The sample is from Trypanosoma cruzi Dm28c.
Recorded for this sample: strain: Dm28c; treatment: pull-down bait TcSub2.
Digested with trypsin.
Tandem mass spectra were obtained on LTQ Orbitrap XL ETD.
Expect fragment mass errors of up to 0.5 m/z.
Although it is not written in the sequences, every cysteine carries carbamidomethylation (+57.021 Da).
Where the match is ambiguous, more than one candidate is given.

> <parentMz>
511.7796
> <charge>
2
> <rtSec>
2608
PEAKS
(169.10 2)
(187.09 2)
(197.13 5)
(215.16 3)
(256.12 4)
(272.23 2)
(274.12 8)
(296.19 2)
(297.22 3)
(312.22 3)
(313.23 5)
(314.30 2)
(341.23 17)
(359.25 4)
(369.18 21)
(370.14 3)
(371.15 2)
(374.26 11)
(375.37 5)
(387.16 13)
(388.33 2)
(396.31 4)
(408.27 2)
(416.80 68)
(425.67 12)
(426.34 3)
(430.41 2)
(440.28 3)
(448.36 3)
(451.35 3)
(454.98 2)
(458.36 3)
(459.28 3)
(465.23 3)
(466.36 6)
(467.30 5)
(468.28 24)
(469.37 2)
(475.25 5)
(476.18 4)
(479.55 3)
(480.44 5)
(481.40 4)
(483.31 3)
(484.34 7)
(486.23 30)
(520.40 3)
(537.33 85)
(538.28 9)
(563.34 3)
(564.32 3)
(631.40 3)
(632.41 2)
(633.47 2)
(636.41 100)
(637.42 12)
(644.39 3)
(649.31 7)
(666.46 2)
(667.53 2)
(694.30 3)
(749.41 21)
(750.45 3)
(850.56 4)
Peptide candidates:
- GDTLVYNLK	0.99
Formula: C46H75N11O15
Precursor error: +0.2 ppm
Intensity explained: 74%
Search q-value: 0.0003
Measured neutral mass: 1021.545 Da
Fragment matches: 256.12 (b3-H2O), 274.12 (b3), 359.25 (a4), 369.18 (b4-H2O), 370.14 (b4-H2O isotope), 374.26 (y3), 387.16 (b4), 388.33 (b4 isotope), 416.80 (y7-H2O^2+), 425.67 (y7^2+), 468.28 (b5-H2O), 469.37 (b5-H2O isotope), 486.23 (b5), 537.33 (y4), 538.28 (y4 isotope), 631.40 (b6-H2O), 636.41 (y5), 637.42 (y5 isotope), 649.31 (b6), 749.41 (y6), 750.45 (y6 isotope), 850.56 (y7)